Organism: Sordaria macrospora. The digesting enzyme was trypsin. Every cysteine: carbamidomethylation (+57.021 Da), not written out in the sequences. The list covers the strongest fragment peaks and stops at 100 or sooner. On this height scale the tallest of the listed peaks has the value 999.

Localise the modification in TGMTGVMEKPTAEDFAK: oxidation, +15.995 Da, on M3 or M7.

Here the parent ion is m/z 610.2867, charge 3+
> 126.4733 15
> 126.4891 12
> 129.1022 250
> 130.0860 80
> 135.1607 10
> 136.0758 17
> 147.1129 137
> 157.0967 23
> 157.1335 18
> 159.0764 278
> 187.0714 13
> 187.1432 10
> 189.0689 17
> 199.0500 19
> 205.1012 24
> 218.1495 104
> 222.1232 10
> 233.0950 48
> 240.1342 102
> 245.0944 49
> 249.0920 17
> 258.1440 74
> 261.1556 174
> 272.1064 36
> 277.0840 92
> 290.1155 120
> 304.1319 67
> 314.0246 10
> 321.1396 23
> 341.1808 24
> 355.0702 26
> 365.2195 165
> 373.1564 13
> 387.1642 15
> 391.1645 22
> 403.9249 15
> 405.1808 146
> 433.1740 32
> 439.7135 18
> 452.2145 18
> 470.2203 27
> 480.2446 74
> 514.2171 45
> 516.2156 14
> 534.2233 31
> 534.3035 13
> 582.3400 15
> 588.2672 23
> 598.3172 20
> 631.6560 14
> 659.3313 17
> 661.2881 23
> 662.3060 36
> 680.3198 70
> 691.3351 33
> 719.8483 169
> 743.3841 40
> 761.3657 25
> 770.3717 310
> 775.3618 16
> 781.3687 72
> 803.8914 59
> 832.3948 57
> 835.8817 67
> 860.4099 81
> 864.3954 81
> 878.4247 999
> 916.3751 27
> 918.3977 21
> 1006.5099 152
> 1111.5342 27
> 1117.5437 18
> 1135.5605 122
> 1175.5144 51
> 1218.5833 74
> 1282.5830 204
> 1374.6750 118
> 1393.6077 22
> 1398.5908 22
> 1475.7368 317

M7 carries the modification: TGMTGVM(ox)EKPTAEDFAK. There is a fit between y13^2+ at 719.8483, y14^2+ at 770.3717 and y11 at 1282.5830 and M7, and none between y13^2+ at 719.8483, y14^2+ at 770.3717 and y11 at 1282.5830 and M3.

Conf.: 99%
Fragment matches: 147.1129 = y1, 218.1495 = y2, 365.2195 = y3, 480.2446 = y4, 680.3198 = y6, 781.3687 = y7, 878.4247 = y8, 439.7135 = y8^2+, 1006.5099 = y9, 1135.5605 = y10, 1282.5830 = y11, 691.3351 = y12^2+, 719.8483 = y13^2+, 770.3717 = y14^2+, 835.8817 = y15^2+, 864.3954 = y16^2+, 159.0764 = b2, 290.1155 = b3, 391.1645 = b4, 129.1022 = y1-H2O, 130.0860 = y1-NH3, 662.3060 = y6-H2O, 860.4099 = y8-H2O, 1117.5437 = y10-H2O, 1475.7368 = y14-CH4SO, 761.3657 = y14-H2O^2+, 803.8914 = y15-CH4SO^2+, 272.1064 = b3-H2O, 373.1564 = b4-H2O, 157.0967 = internal-GV, 189.0689 = internal-GM, 205.1012 = internal-MT-CO, 233.0950 = internal-MT, 240.1342 = internal-EK-H2O, 249.0920 = internal-M(ox)E-CO, 258.1440 = internal-EK, 277.0840 = internal-M(ox)E, 304.1319 = internal-GVM(ox), 405.1808 = internal-M(ox)EK, 433.1740 = internal-GVM(ox)E, 514.2171 = internal-PTAED